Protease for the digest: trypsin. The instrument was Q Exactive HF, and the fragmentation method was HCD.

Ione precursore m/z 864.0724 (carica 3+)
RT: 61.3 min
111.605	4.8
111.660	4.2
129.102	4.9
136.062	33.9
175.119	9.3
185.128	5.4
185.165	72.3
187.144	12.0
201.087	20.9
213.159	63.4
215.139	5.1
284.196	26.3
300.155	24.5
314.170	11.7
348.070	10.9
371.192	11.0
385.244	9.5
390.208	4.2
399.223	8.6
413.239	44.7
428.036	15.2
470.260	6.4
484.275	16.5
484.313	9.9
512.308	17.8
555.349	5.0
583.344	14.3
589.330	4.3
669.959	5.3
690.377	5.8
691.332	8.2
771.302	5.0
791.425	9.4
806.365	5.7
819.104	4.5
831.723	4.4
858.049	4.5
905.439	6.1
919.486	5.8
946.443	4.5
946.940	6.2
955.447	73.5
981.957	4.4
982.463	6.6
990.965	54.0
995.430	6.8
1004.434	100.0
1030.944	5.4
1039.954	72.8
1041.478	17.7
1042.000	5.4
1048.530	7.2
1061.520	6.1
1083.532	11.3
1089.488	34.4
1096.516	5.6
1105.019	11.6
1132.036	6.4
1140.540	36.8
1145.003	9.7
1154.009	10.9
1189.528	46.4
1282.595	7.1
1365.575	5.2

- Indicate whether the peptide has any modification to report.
  The answer is yes: phosphorylation on S13.

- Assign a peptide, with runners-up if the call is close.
  VLAEVAPTSEEVS[Phospho]HGVVDAETQSR (very likely, 90%)

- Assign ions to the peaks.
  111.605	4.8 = ?
111.660	4.2 = ?
129.102	4.9 = ?
136.062	33.9 = ?
175.119	9.3 = y1
185.128	5.4 = LA internal
185.165	72.3 = a2
187.144	12.0 = ?
201.087	20.9 = AE internal
213.159	63.4 = b2
215.139	5.1 = ?
284.196	26.3 = b3
300.155	24.5 = AEV internal
314.170	11.7 = LAE internal
348.070	10.9 = ?
371.192	11.0 = AEVA internal
385.244	9.5 = a4
390.208	4.2 = y3
399.223	8.6 = ?
413.239	44.7 = b4
428.036	15.2 = ?
470.260	6.4 = ?
484.275	16.5 = ?
484.313	9.9 = a5
512.308	17.8 = b5
555.349	5.0 = a6
583.344	14.3 = b6
589.330	4.3 = ?
669.959	5.3 = ?
690.377	5.8 = ?
691.332	8.2 = y6
771.302	5.0 = ?
791.425	9.4 = ?
806.365	5.7 = y7
819.104	4.5 = ?
831.723	4.4 = ?
858.049	4.5 = ?
905.439	6.1 = y8
919.486	5.8 = ?
946.443	4.5 = ?
946.940	6.2 = ?
955.447	73.5 = y18-H3PO4++
981.957	4.4 = ?
982.463	6.6 = ?
990.965	54.0 = y19-H3PO4++
995.430	6.8 = y18-H2O++
1004.434	100.0 = y18++
1030.944	5.4 = y19-H2O++
1039.954	72.8 = y19++
1041.478	17.7 = b20-H2O++
1042.000	5.4 = ?
1048.530	7.2 = ?
1061.520	6.1 = y10
1083.532	11.3 = ?
1089.488	34.4 = y20++
1096.516	5.6 = ?
1105.019	11.6 = y21-H3PO4++
1132.036	6.4 = ?
1140.540	36.8 = y22-H3PO4++
1145.003	9.7 = y21-H2O++
1154.009	10.9 = y21++
1189.528	46.4 = y22++
1282.595	7.1 = ?
1365.575	5.2 = y12

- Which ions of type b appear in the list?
  b2, b3, b4, b5 and b6.

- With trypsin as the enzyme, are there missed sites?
  Count: 0.

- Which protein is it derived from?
  Probable chemotaxis protein (PA3349, Q9HYP7), residues 152 to 175.

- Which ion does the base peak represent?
  What appears at m/z 1004.434 is y18++, namely the last 18 residues (PTSEEVSHGVVDAETQSR), charge 2+.